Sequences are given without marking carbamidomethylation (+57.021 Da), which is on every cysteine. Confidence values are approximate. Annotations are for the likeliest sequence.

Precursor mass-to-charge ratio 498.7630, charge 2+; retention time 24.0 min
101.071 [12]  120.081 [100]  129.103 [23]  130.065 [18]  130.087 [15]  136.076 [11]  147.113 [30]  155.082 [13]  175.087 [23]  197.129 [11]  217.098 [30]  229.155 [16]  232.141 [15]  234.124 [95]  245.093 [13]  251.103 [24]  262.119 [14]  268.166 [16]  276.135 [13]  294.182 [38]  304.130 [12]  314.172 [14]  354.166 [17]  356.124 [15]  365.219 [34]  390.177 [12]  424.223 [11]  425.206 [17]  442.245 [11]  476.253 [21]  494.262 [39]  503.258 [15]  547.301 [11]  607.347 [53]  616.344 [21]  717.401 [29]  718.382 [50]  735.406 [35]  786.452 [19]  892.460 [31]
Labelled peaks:
* 147.113 = y1 +K
* 294.182 = y2 +F
* 365.219 = y3 +A
* 494.262 = y4 +E
* 607.347 = y5 +I
* 735.406 = y6 +Q
* 262.119 = b2 +NF
* 390.177 = b3 +Q
* 503.258 = b4 +I
* 129.103 = y1-H2O
* 130.087 = y1-NH3
* 476.253 = y4-H2O
* 717.401 = y6-H2O
* 718.382 = y6-NH3
* 245.093 = b2-NH3
* 234.124 = a2
* 276.135 = FQ internal
* 314.172 = IEA internal
* 101.071 = Imm-Q
* 120.081 = Imm-F
Potential peptides: {"NFQIEAFK": "99%"}
Modifications: none | Elemental formula: C47H69N11O13 | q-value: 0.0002 | Neutral mass: 995.511 Da | Residues the ladder does not order: N1-F2

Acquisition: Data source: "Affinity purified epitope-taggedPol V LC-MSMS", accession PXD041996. The origin of the sample is Arabidopsis thaliana. enzyme=trypsin. MS/MS on Q Exactive, fragmentation by HCD.